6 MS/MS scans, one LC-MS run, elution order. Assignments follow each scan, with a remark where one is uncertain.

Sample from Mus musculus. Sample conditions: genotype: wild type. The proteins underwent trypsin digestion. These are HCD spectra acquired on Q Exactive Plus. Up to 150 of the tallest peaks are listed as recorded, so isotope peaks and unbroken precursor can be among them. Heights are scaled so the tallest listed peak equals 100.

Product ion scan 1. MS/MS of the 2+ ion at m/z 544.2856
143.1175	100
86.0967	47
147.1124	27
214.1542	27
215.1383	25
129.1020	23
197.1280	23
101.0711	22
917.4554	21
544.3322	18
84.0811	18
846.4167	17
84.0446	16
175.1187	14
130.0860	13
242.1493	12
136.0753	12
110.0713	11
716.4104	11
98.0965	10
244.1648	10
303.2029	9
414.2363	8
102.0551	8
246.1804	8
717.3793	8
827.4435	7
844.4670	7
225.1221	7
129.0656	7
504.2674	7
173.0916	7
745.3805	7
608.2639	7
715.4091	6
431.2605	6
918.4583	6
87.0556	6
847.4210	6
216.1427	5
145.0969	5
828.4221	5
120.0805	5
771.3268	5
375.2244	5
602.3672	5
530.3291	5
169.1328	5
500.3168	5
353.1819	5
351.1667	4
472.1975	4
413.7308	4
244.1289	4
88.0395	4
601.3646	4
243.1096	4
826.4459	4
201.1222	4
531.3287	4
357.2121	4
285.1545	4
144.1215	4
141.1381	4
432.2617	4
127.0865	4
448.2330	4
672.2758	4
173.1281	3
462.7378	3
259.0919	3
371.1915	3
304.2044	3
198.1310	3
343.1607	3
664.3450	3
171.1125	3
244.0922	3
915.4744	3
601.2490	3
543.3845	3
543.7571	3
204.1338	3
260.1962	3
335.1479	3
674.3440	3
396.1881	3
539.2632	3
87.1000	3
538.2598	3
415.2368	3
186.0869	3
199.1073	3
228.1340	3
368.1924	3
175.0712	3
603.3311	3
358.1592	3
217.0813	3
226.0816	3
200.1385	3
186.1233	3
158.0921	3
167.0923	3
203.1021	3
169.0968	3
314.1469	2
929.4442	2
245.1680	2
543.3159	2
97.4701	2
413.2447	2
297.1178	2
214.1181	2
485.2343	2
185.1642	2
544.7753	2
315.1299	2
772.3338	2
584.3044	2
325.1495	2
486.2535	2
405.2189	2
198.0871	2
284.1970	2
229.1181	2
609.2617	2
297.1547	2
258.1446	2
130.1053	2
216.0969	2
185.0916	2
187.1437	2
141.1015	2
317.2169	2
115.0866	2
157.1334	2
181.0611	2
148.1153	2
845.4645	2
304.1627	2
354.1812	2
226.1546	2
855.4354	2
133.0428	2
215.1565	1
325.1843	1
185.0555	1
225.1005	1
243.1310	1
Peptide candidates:
1. [+57.0215]-IAENVEEVK (fair)
Peaks accounted for:
* 84.0446 = imm. E-H2O
* 84.0811 = imm. K-NH3
* 86.0967 = imm. L/I
* 87.0556 = imm. N
* 87.1000 = imm. L/I M+1
* 102.0551 = imm. E
* 129.1020 = y1-H2O
* 130.0860 = y1-NH3
* 130.1053 = y1-H2O M+1
* 143.1175 = a1
* 144.1215 = a1 M+1
* 147.1124 = y1
* 148.1153 = y1 M+1
* 171.1125 = b1
* 186.1233 = NV-CO internal
* 201.1222 = VE-CO internal
* 214.1181 = NV internal
* 214.1542 = a2
* 215.1565 = a2 M+1
* 216.0969 = EN-CO internal
* 226.0816 = EN-H2O internal
* 229.1181 = VE internal
* 242.1493 = b2
* 244.0922 = EN internal
* 246.1804 = y2
* 259.0919 = EE internal
* 297.1178 = AEN-H2O internal
* 315.1299 = AEN internal
* 325.1495 = ENV-H2O internal
* 343.1607 = ENV internal
* 353.1819 = b3-H2O
* 357.2121 = y3-H2O
* 358.1592 = VEE internal
* 371.1915 = b3
* 375.2244 = y3
* 485.2343 = b4
* 486.2535 = y4-H2O
* 504.2674 = y4
* 584.3044 = b5
* 603.3311 = y5
* 717.3793 = y6
* 846.4167 = y7
* 847.4210 = y7 M+1
* 917.4554 = y8
* 918.4583 = y8 M+1

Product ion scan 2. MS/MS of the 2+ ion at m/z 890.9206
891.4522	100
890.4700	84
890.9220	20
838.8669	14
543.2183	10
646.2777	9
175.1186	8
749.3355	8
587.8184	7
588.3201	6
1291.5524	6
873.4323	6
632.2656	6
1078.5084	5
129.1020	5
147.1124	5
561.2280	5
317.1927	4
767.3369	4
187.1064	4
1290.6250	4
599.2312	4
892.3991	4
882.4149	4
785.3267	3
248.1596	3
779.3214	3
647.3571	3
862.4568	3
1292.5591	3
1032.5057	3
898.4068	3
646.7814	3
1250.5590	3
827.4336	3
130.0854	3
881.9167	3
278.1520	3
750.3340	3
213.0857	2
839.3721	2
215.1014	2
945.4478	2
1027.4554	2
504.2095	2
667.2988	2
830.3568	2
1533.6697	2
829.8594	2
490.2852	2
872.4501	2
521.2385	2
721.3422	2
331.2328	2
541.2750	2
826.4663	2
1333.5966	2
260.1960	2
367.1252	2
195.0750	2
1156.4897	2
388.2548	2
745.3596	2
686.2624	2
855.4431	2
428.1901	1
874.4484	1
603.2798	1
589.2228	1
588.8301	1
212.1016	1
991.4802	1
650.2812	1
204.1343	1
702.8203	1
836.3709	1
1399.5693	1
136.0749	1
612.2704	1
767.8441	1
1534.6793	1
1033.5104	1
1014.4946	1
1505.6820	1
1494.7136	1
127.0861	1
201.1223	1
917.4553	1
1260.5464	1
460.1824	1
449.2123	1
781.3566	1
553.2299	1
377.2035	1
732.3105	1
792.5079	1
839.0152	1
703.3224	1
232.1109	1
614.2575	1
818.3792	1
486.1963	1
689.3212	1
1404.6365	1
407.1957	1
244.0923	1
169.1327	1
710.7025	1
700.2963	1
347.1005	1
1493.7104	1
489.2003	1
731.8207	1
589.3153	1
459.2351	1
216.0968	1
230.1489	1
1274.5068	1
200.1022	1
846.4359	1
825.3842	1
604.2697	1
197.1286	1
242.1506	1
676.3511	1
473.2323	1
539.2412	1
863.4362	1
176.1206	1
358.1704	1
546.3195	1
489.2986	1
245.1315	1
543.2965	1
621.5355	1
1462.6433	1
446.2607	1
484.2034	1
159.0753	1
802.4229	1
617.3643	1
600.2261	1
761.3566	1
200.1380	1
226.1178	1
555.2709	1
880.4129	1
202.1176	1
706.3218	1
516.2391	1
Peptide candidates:
1. RYEYHPVC[+57.0215]ADLQ[+0.9840]TK (firm)
PTMs: carbamidomethylation on C8 and deamidation on Q12
Error: +0.9 ppm
Backbone bonds with an ion: 9 of 13
Taxon: Mus musculus
Peaks accounted for:
* 129.1020 = y1-H2O
* 130.0854 = y1-NH3
* 136.0749 = imm. Y
* 147.1124 = y1
* 230.1489 = y2-H2O
* 248.1596 = y2
* 347.1005 = C[+57.0215]AD internal
* 377.2035 = y3
* 449.2123 = b3
* 460.1824 = C[+57.0215]ADL internal
* 473.2323 = b7++
* 490.2852 = y4
* 543.2183 = PVC[+57.0215]AD internal
* 612.2704 = b4
* 646.2777 = b10++
* 646.7814 = b10++ M+1
* 676.3511 = y6
* 702.8203 = b11++
* 703.3224 = b11++ M+1
* 721.3422 = a5
* 732.3105 = b5-NH3
* 749.3355 = b5
* 750.3340 = b5 M+1
* 767.3369 = b12++
* 767.8441 = b12++ M+1
* 818.3792 = y7-H2O
* 836.3709 = y7
* 881.9167 = p-H2O++
* 882.4149 = p-NH3++
* 890.9220 = p++
* 917.4553 = a7
* 945.4478 = b7
* 1014.4946 = y9-H2O
* 1032.5057 = y9
* 1033.5104 = y9 M+1
* 1274.5068 = b10-NH3
* 1291.5524 = b10
* 1292.5591 = b10 M+1
* 1404.6365 = b11
* 1505.6820 = a12
* 1533.6697 = b12
* 1534.6793 = b12 M+1

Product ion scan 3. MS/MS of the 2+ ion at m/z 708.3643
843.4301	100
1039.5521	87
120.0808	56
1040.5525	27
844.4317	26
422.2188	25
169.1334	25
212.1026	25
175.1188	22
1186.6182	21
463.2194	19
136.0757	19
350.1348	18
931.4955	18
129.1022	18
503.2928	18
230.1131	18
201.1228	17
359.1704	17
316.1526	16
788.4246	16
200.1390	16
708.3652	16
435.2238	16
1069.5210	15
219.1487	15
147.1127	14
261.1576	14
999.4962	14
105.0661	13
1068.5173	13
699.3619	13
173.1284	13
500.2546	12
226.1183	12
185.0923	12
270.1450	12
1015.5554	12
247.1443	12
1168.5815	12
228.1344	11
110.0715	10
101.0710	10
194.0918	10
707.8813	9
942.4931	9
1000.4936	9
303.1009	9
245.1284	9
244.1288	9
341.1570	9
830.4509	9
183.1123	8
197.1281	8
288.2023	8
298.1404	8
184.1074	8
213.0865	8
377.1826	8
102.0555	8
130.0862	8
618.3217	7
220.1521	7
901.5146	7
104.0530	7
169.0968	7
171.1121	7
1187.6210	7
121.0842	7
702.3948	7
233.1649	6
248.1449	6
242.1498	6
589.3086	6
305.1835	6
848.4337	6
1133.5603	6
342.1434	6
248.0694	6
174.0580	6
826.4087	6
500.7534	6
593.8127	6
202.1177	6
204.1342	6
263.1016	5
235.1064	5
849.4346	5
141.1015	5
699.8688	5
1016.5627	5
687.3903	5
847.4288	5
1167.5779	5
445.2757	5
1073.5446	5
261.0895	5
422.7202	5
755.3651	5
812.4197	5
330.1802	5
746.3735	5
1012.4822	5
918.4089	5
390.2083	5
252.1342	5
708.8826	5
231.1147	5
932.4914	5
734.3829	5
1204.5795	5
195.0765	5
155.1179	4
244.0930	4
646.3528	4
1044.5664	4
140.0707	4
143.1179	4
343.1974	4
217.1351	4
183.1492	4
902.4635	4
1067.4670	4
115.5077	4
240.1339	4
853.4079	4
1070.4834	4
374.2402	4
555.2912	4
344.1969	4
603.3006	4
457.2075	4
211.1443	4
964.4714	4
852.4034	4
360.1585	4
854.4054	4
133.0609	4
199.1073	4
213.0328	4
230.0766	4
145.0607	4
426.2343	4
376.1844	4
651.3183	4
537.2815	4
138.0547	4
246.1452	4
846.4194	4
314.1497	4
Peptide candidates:
1. QTFPVPQN[+0.9840]ISQR (good)
PTMs: deamidation on N8
Error: -4.5 ppm
Backbone bonds with an ion: 9 of 11
Taxon: Mus musculus
Peaks accounted for:
* 101.0710 = a1
* 120.0808 = imm. F
* 121.0842 = imm. F M+1
* 175.1188 = y1
* 202.1177 = a2
* 212.1026 = b2-H2O
* 213.0865 = b2-NH3
* 230.1131 = b2
* 231.1147 = b2 M+1
* 298.1404 = N[+0.9840]IS-H2O internal
* 316.1526 = N[+0.9840]IS internal
* 344.1969 = FPV internal
* 359.1704 = b3-H2O
* 360.1585 = b3-NH3
* 377.1826 = b3
* 390.2083 = y3
* 422.2188 = y7++
* 422.7202 = y7++ M+1
* 457.2075 = b4-NH3
* 503.2928 = y4
* 555.2912 = b5-H2O
* 593.8127 = y10++
* 618.3217 = y5
* 699.3619 = p-H2O++
* 699.8688 = p-H2O++ M+1
* 708.3652 = p++
* 746.3735 = y6
* 826.4087 = y7-NH3
* 843.4301 = y7
* 844.4317 = y7 M+1
* 942.4931 = y8
* 1039.5521 = y9
* 1040.5525 = y9 M+1
* 1186.6182 = y10
* 1187.6210 = y10 M+1

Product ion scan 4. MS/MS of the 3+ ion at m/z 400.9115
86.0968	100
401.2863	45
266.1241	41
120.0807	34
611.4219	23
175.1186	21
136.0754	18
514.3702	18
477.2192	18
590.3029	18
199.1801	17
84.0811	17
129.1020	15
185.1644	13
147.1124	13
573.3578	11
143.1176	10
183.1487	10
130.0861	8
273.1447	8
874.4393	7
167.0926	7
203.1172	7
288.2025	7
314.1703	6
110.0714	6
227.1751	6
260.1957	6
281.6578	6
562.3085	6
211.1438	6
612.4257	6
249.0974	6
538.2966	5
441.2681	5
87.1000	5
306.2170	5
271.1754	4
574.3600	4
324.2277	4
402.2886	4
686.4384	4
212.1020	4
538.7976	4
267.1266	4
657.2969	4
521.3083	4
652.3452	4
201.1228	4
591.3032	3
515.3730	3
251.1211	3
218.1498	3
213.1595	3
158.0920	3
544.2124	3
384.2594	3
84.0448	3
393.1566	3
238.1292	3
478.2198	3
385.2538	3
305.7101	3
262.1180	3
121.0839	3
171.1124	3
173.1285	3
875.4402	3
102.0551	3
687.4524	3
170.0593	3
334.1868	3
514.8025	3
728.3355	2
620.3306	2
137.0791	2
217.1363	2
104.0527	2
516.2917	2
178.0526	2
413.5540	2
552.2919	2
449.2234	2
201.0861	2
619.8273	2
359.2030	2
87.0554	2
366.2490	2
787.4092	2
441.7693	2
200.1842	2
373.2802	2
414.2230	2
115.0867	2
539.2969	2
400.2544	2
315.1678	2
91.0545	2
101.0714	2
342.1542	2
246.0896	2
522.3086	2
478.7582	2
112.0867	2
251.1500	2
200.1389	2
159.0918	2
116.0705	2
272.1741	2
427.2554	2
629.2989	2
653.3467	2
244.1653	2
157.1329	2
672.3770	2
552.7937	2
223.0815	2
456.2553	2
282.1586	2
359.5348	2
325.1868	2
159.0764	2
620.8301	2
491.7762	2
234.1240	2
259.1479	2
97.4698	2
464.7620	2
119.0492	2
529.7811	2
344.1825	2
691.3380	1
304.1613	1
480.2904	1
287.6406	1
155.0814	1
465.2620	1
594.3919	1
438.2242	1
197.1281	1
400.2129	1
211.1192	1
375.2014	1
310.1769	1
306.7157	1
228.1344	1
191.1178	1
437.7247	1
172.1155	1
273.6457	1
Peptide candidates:
1. AH[+57.0215]PNLPILIR (tentative)
2. [+57.0215]-AHPNLPILIR (speculative)
Too few site-determining ions to place the modification firmly.
Peaks accounted for for the leading candidate:
* 86.0968 = imm. L/I
* 87.0554 = imm. N
* 87.1000 = imm. L/I M+1
* 110.0714 = imm. H
* 112.0867 = imm. R-NH3
* 158.0920 = y1-NH3
* 175.1186 = y1
* 183.1487 = LP-CO internal
* 199.1801 = IL-CO internal
* 200.1389 = NL-CO internal
* 200.1842 = IL-CO internal M+1
* 211.1438 = LP internal
* 212.1020 = PN internal
* 227.1751 = IL internal
* 228.1344 = NL internal
* 238.1292 = a2
* 266.1241 = b2
* 267.1266 = b2 M+1
* 271.1754 = y2-NH3
* 288.2025 = y2
* 306.2170 = y5++
* 306.7157 = y5++ M+1
* 324.2277 = LPI internal
* 325.1868 = PNL internal
* 344.1825 = b6++
* 384.2594 = y3-NH3
* 449.2234 = a4
* 477.2192 = b4
* 478.2198 = b4 M+1
* 514.3702 = y4
* 515.3730 = y4 M+1
* 562.3085 = a5
* 590.3029 = b5
* 591.3032 = b5 M+1
* 594.3919 = y5-NH3
* 611.4219 = y5
* 612.4257 = y5 M+1

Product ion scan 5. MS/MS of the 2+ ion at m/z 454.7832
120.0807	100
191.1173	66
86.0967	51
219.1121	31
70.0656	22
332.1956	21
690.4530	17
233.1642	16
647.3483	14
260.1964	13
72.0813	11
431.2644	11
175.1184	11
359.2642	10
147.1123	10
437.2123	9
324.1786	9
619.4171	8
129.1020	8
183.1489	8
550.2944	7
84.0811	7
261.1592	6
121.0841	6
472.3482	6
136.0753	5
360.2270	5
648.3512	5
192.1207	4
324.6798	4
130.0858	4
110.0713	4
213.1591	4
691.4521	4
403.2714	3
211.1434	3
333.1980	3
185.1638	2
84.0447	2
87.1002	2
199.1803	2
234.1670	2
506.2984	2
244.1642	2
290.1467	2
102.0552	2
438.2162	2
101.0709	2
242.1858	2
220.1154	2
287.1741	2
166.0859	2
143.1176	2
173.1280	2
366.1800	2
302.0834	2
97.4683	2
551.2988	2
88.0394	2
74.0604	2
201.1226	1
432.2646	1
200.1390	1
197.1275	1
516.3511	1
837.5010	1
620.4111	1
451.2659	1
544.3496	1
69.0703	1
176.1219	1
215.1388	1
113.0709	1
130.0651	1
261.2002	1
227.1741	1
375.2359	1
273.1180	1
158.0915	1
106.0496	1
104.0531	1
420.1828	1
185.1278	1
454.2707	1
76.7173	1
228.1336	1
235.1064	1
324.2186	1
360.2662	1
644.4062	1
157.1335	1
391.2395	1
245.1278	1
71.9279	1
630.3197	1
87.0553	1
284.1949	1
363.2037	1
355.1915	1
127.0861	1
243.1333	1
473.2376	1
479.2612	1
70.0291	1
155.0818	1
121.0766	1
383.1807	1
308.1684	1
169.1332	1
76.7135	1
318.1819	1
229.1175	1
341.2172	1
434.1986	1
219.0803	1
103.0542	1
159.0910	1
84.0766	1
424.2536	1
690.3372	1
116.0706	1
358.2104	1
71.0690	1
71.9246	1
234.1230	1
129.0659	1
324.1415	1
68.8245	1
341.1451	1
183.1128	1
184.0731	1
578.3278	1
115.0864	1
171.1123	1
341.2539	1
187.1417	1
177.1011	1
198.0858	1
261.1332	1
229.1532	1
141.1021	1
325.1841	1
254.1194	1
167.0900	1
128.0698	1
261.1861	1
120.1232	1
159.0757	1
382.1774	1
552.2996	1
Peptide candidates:
1. AFAFIVLK (firm)
PTMs: none
Error: -1.4 ppm
Backbone bonds with an ion: 6 of 7
Taxon: Mus musculus
Specificity: one end was not made by the enzyme
Peaks accounted for:
* 72.0813 = imm. V
* 84.0811 = imm. K-NH3
* 86.0967 = imm. L/I
* 87.1002 = imm. L/I M+1
* 120.0807 = imm. F
* 121.0841 = imm. F M+1
* 129.1020 = y1-H2O
* 130.0858 = y1-NH3
* 147.1123 = y1
* 185.1638 = IV-CO internal
* 191.1173 = a2
* 192.1207 = a2 M+1
* 213.1591 = IV internal
* 219.1121 = b2
* 220.1154 = b2 M+1
* 233.1642 = FI-CO internal
* 234.1670 = FI-CO internal M+1
* 242.1858 = y2-H2O
* 260.1964 = y2
* 261.1592 = FI internal
* 290.1467 = b3
* 332.1956 = AFI internal
* 333.1980 = AFI internal M+1
* 341.2539 = y3-H2O
* 359.2642 = y3
* 360.2270 = FIV internal
* 360.2662 = y3 M+1
* 366.1800 = FAF internal
* 431.2644 = AFIV internal
* 432.2646 = AFIV internal M+1
* 437.2123 = b4
* 438.2162 = b4 M+1
* 472.3482 = y4
* 479.2612 = FAFI internal
* 619.4171 = y5
* 690.4530 = y6
* 691.4521 = y6 M+1

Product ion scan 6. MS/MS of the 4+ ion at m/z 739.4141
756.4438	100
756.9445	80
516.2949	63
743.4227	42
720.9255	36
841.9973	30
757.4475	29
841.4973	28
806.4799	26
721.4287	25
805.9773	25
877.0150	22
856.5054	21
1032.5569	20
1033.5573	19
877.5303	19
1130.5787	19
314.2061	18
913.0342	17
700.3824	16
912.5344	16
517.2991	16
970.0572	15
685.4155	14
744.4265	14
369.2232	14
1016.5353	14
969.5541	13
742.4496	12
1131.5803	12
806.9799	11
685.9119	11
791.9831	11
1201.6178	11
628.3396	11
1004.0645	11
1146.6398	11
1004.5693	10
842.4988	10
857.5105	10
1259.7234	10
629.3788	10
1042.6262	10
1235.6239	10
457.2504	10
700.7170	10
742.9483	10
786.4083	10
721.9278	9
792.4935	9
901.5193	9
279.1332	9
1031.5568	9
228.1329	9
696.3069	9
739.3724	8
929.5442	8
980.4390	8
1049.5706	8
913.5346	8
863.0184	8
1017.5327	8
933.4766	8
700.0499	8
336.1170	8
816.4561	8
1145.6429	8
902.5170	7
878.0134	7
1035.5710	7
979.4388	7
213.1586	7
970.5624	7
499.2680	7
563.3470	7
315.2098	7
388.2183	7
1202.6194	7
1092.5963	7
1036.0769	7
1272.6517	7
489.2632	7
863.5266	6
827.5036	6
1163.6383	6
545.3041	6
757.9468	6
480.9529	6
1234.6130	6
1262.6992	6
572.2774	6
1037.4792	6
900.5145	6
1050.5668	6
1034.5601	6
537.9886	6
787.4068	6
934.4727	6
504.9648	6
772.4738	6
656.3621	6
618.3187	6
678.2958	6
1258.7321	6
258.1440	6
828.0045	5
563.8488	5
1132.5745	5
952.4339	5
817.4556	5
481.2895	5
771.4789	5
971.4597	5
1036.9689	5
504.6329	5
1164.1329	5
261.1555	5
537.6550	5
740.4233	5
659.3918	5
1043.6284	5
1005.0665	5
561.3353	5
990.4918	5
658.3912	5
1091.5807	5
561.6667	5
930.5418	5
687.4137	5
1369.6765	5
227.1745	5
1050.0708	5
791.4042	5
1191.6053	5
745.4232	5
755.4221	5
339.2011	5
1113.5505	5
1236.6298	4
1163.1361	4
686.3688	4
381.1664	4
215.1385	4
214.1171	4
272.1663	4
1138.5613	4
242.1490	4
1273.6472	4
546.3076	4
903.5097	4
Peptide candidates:
1. RVSPLIGRFVPFAAVAAANC[+57.0215]INIPLMR with an M+1 precursor (firm)
PTMs: carbamidomethylation on C20
Backbone bonds with an ion: 12 of 26
Taxon: Mus musculus
Peaks accounted for:
* 214.1171 = AAA internal
* 227.1745 = LI internal
* 228.1329 = IN internal
* 242.1490 = AAV internal
* 480.9529 = b13+++
* 481.2895 = b13+++ M+1
* 499.2680 = y4-NH3
* 504.6329 = b14+++
* 504.9648 = b14+++ M+1
* 516.2949 = y4
* 517.2991 = y4 M+1
* 537.6550 = b15+++
* 537.9886 = b15+++ M+1
* 561.3353 = b16+++
* 561.6667 = b16+++ M+1
* 563.3470 = b10++
* 563.8488 = b10++ M+1
* 629.3788 = y5
* 700.0499 = b20+++
* 700.3824 = b20+++ M+1
* 700.7170 = b20+++ M+2
* 720.9255 = b13++
* 721.4287 = b13++ M+1
* 721.9278 = b13++ M+2
* 743.4227 = y6
* 744.4265 = y6 M+1
* 745.4232 = y6 M+2
* 756.4438 = b14++
* 756.9445 = b14++ M+1
* 757.4475 = b14++ M+2
* 757.9468 = b14++ M+3
* 805.9773 = b15++
* 806.4799 = b15++ M+1
* 806.9799 = b15++ M+2
* 841.4973 = b16++
* 841.9973 = b16++ M+1
* 842.4988 = b16++ M+2
* 856.5054 = y7
* 857.5105 = y7 M+1
* 877.0150 = b17++
* 912.5344 = b18++
* 913.0342 = b18++ M+1
* 913.5346 = b18++ M+2
* 969.5541 = b19++
* 970.0572 = b19++ M+1
* 970.5624 = b19++ M+2
* 1016.5353 = y8
* 1017.5327 = y8 M+1
* 1049.5706 = b20++
* 1050.0708 = b20++ M+1
* 1050.5668 = b20++ M+2
* 1113.5505 = y9-NH3
* 1130.5787 = y9
* 1131.5803 = y9 M+1
* 1132.5745 = y9 M+2
* 1163.1361 = b22++
* 1163.6383 = b22++ M+1
* 1164.1329 = b22++ M+2
* 1201.6178 = y10
* 1202.6194 = y10 M+1
* 1272.6517 = y11
* 1273.6472 = y11 M+1